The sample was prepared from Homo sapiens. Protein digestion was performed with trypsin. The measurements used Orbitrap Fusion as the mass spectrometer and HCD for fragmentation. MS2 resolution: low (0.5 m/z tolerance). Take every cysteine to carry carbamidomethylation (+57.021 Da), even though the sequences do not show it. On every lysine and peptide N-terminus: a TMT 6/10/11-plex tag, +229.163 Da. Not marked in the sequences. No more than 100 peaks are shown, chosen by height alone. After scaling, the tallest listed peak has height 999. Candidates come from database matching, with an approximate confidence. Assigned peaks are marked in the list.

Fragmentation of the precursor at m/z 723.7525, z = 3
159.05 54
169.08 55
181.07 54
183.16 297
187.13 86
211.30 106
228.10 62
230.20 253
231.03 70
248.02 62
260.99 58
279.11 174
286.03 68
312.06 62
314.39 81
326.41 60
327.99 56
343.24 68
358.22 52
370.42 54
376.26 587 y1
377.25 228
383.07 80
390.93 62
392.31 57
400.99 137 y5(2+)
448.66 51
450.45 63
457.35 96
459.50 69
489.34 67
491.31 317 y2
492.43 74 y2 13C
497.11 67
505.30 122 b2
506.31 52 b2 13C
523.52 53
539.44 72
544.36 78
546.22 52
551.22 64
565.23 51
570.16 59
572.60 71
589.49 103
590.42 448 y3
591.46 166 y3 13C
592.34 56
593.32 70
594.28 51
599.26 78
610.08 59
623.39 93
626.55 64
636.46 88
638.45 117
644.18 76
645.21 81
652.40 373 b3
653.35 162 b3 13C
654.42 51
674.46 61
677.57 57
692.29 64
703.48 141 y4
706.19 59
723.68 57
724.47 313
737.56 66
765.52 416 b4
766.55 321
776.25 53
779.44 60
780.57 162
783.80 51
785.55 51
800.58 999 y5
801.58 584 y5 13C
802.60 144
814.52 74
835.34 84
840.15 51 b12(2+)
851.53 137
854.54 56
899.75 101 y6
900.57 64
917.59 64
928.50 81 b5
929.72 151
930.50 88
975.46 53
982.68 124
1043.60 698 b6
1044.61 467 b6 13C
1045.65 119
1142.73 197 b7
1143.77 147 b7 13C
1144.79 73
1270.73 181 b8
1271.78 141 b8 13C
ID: FQFLYDVQVPIVDK 0.99
PTMs: only the fixed ones
Chemical formula: C99[13C]8H163N19[15N]2O26
Theoretical neutral mass: 2168.2287 Da
Mass error: +3.2 ppm
Explained intensity: 50%
Protein: Monofunctional C1-tetrahydrofolate synthase, mitochondrial (MTHFD1L, Q6UB35)
Position in protein: 855-868
Species: Homo sapiens
Observed mass: 2168.236 Da
Order taken from the database: F1-Q2